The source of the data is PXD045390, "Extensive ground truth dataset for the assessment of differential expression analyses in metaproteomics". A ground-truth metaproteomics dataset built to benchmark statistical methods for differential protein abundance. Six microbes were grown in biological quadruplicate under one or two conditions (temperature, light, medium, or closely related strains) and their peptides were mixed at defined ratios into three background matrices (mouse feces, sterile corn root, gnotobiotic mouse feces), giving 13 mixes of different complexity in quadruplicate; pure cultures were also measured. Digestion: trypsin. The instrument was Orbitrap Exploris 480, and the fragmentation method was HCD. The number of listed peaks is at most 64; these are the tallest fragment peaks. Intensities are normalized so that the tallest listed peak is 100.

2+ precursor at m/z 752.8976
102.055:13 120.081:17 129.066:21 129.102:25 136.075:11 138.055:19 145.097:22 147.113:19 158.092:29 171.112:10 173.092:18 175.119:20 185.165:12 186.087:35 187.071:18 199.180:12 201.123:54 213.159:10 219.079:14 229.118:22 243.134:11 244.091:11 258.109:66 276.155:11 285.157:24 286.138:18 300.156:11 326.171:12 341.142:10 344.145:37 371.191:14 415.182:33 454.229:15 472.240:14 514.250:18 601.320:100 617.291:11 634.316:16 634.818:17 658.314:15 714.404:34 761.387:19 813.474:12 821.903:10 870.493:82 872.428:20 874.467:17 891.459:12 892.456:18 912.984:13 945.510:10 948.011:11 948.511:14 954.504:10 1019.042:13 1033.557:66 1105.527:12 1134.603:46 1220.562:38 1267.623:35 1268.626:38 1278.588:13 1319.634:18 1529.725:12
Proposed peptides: {"AGELTYGVIPDLEK": "99%"}
Modified residues: none; Calculated monoisotopic mass: 1503.7821 Da; Precursor error: -0.9 ppm; Share of listed intensity explained: 41%; Stretches of unproven order: A1-G2, P10-L12
Annotation: 147.113 y1, 276.155 y2, 601.320 y5, 714.404 y6, 813.474 y7, 870.493 y8, 1033.557 y9, 1134.603 y10, 129.066 b2, 258.109 b3, 371.191 b4, 472.240 b5, 129.102 y1-H2O, 454.229 b5-H2O, 617.291 b6-H2O, 300.156 int(GEL), 326.171 int(IPD), 102.055 Imm-E, 136.075 Imm-Y
Another precursor seems to contribute: DIDAVVIC[+57.0215]TPTDTHADLIER [z=3] - 175.119 y1, 229.118 b2, 344.145 b3, 415.182 b4, 514.250 b5, 954.504 y8, 1267.623 y11